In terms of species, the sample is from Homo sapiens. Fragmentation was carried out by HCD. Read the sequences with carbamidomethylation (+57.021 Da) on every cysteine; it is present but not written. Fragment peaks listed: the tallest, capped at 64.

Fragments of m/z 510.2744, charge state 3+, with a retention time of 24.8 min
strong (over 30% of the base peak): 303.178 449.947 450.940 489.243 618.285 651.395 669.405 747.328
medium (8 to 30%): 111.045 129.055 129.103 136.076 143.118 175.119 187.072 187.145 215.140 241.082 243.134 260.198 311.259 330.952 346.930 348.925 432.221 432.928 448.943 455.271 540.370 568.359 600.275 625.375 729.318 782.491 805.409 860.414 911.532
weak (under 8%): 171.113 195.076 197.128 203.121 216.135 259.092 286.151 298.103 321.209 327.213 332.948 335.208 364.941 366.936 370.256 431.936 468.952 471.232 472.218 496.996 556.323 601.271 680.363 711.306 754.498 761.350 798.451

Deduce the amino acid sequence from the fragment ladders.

The 3+ precursor ion, m/z 510.2744, has neutral mass 1527.801 Da.

y ladder from the C-terminus, baseline water + proton = 19.018:
y1 175.119: +156.101 = R
y2 303.178: +128.059 = Q
y3 432.221: +129.043 = E
y4 489.243: +57.022 = G
y5 618.285: +129.042 = E
y6 747.328: +129.043 = E
y7 860.414: +113.086 = L/I
MH+ - last y ion: 668.39 = residues left unassigned

Beginning at a proton (1.007), read the b ions from the N-terminus:
b? 171.113: +170.106 = tentatively A + V, or G + L/I, order unknown
b? 327.213: +156.100 = R
b? 455.271: +128.058 = Q
b? 568.359: +113.088 = L/I
b? 669.405: +101.046 = T
b? 782.491: +113.086 = L/I
b? 911.532: +129.041 = E

Sequence with mass gaps: [170.106]RQLTLEEGEQR. L stands for leucine or isoleucine, which have the same mass.

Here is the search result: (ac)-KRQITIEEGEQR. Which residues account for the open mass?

- (ac)-K: calculated 170.106, observed 170.106
Total: 1527.801 Da calculated, 1527.801 Da from the precursor.

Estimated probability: 99%
Assignments: 489.243: y4, 618.285: y5, 747.328: y6, 669.405: b5, 303.178: y2, 651.395: b5-18, 782.491: b6, 860.414: y7, 568.359: b4, 187.145: internal IT-28, 215.140: internal IT, 175.119: y1, 729.318: y6-18, 241.082: internal EE-18, 243.134: internal IE, 911.532: b7, 600.275: y5-18, 187.072: internal EG, 143.118: a1, 432.221: y3, 455.271: b3, 327.213: b2, 286.151: y2-17, 754.498: a6, 259.092: internal EE, 335.208: b5^2, 197.128: internal IT-18, 471.232: y4-18, 472.218: y4-17, 171.113: b1